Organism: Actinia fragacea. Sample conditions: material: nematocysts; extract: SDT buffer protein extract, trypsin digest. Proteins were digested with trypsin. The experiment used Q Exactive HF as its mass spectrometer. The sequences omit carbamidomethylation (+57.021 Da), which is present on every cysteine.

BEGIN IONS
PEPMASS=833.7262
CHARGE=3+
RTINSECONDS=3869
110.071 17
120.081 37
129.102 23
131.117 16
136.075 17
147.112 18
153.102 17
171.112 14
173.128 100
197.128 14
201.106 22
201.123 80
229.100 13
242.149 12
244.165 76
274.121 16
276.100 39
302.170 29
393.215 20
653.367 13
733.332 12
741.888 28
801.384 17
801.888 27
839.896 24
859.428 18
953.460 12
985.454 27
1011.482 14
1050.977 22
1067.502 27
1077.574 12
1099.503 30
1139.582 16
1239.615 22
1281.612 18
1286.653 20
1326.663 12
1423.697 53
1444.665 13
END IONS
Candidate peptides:
* SITPM[Oxidation]GAFPHYGNVNEDFIM[Oxidation]VK - probable
PTMs: oxidation on M5 and oxidation on M20; Molecular formula: C112H167N27O34S2; Precursor mass error: -1.7 ppm; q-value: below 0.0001; Protein: 60S ribosomal protein L3-like (LOC116289539, A0A6P8HIE7); Order not shown by the fragments: S1-I2, M5-F8, P9-H10, G12-V14, N15-D17, F18-I19, M20-V21
Fragment annotation: a2 at 173.128; b2 at 201.123; int(M[Oxidation]GA) at 276.100; immonium F at 120.081; y19++ at 1099.503; b3 at 302.170; y19-CH4SO++ at 1067.502; y14++ at 839.896; y1-H2O at 129.102; y18++ at 1050.977; y3 at 393.215; y1 at 147.112; y11 at 1281.612; immonium Y at 136.075; immonium H at 110.071; y8 at 1011.482; y12 at 1444.665; y5 at 653.367; y19+++ at 733.332